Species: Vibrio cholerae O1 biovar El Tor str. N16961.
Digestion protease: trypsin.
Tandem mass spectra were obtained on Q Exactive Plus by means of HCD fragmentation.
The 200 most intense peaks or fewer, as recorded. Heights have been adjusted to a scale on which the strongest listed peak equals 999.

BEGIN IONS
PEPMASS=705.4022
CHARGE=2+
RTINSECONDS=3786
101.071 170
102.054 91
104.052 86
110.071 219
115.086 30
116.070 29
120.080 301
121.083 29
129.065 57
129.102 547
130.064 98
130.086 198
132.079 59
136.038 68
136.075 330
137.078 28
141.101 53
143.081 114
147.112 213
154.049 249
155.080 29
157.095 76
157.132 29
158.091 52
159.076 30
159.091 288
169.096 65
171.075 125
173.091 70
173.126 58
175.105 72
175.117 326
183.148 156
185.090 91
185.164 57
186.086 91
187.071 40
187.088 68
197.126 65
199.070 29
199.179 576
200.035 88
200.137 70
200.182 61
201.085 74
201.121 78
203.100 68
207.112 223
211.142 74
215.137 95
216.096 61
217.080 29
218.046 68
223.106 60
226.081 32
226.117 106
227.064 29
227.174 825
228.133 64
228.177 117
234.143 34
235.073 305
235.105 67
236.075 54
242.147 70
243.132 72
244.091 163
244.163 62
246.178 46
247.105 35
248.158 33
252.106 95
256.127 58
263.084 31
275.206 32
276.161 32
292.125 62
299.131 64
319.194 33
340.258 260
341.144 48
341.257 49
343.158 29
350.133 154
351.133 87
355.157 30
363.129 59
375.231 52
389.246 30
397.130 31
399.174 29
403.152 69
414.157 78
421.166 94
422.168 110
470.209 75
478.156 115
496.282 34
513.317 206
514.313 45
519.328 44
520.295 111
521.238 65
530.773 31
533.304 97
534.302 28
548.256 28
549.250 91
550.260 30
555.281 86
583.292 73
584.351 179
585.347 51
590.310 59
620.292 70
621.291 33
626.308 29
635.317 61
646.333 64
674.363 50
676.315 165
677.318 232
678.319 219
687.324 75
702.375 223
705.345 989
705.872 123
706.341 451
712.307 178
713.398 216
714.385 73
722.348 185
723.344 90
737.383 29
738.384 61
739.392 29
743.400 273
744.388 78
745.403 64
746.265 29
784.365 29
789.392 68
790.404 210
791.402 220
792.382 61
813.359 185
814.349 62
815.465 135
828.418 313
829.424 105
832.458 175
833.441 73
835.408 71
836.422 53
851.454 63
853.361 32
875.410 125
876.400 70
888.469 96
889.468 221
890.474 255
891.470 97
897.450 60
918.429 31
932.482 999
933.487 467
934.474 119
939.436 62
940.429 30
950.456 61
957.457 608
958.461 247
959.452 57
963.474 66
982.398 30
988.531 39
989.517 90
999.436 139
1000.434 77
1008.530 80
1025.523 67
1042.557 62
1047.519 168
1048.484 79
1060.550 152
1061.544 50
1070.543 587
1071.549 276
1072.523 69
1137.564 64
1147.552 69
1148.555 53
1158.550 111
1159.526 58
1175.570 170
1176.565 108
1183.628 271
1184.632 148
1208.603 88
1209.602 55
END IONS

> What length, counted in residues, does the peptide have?
Number of residues: 12.

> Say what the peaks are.
175.117 [y1+ +R]; 513.317 [y4+ +PIQ]; 584.351 [y5+ +A]; 713.398 [y6+ +E]; 828.418 [y7+ +D]; 957.457 [y8+ +E]; 1070.543 [y9+ +I]; 1183.628 [y10+ +I]; 227.174 [b2+ +IL]; 340.258 [b3+ +I]; 158.091 [y1-NH3+]; 496.282 [y4-NH3+]; 939.436 [y8-H2O+]; 199.179 [a2+]; 101.071 [Imm-Q]; 102.054 [Imm-E]; 200.182 [a2+ isotope]; 228.177 [b2+ isotope]; 829.424 [y7+ isotope]; 958.461 [y8+ isotope]; 1071.549 [y9+ isotope]; 1184.632 [y10+ isotope]

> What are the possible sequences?
ILIIEDEAPIQR - high, 99%

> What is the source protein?
DNA-binding response regulator (VC_A0532, Q9KM56), residues 7 to 18.